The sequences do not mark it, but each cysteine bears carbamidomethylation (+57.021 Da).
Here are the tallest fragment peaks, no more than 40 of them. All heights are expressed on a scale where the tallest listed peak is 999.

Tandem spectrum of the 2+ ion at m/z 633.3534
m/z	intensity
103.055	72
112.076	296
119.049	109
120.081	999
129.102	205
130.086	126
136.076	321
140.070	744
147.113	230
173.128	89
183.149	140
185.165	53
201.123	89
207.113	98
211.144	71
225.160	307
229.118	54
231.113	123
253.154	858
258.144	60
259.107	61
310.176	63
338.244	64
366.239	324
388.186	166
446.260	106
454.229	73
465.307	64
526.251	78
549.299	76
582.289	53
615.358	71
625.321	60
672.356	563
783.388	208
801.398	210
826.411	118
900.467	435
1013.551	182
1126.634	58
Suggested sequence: [+42.0106]-PLLVEPEGLEK (prob. 99%)
Modifications: acetylation on the N-terminus | Molecular formula: C58H96N12O19 | Mass error: +0.6 ppm | Share of listed intensity explained: 65% | Bonds covered: 7 of 10 | Source protein: Alpha-2-macroglobulin (A2M, P01023) | Position in protein: 902-912 | Species: Homo sapiens | Precursor neutral mass: 1264.692 Da | Residues the ladder does not order: P6-E7, G8-E10
Ions assigned:
112.076  a1
129.102  y1-H2O
130.086  y1-NH3
140.070  b1
147.113  y1
201.123  internal-VE-CO
225.160  a2
229.118  internal-VE
253.154  b2
258.144  y2-H2O
338.244  a3
366.239  b3
446.260  y4
465.307  b4
526.251  internal-PEGLE
672.356  y6
783.388  y7-H2O
801.398  y7
900.467  y8
1013.551  y9
1126.634  y10

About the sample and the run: The sample material stems from Homo sapiens. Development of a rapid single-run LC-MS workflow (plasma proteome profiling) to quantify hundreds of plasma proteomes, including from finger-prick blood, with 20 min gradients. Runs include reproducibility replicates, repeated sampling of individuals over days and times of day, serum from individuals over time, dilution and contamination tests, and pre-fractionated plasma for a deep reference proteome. Recorded for this sample: extract: depleted plasma, basic reversed-phase peptide fraction; fraction: 5. enzyme=trypsin. The method of fragmentation was HCD.